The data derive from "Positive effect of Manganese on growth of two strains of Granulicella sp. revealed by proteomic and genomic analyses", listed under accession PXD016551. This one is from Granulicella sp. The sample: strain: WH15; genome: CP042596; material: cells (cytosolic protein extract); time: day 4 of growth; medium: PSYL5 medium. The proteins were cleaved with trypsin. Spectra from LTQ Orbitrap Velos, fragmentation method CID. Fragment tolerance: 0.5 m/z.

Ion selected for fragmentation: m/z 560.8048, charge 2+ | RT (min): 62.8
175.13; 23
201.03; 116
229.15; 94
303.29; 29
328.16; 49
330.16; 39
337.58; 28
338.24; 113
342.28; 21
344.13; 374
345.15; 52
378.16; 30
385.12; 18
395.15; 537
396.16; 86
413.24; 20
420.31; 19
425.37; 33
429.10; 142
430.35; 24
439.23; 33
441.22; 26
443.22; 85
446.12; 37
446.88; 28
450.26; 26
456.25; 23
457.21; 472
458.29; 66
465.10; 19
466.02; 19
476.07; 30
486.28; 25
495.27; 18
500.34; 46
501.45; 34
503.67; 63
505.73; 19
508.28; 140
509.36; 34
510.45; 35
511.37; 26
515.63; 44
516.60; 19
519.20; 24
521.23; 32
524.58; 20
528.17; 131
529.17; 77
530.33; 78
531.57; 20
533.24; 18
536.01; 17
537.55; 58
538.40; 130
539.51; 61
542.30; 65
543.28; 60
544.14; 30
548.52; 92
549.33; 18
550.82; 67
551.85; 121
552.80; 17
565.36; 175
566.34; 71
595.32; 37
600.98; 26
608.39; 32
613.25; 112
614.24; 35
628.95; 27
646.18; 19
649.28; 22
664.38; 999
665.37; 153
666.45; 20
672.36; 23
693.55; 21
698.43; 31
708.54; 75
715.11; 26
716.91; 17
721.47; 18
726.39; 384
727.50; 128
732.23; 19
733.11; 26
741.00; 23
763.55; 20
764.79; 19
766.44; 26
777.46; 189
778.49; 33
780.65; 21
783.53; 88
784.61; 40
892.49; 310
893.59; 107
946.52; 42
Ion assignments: {"y1": 175.13, "a2": 201.03, "b2": 229.15, "y2": 338.24, "b3": 344.13, "y3-NH3": 378.16, "y3": 395.15, "y3 isotope": 396.16, "b4-H2O": 439.23, "b4": 457.21, "b4 isotope": 458.29, "y4": 508.28, "y4 isotope": 509.36, "p-H2O²⁺": 551.85, "y5": 565.36, "y5 isotope": 566.34, "b6-H2O": 595.32, "b6": 613.25, "b6 isotope": 614.24, "y6": 664.38, "y6 isotope": 665.37, "a7": 698.43, "b7": 726.39, "b7 isotope": 727.50, "y7": 777.46, "y7 isotope": 778.49, "b8": 783.53, "b8 isotope": 784.61, "y8": 892.49, "y8 isotope": 893.59, "b9": 946.52}
Shortlist:
1) DIDIVGIGYR (99%)
Precursor error: +2.3 ppm | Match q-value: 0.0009 | Measured neutral mass: 1119.595 Da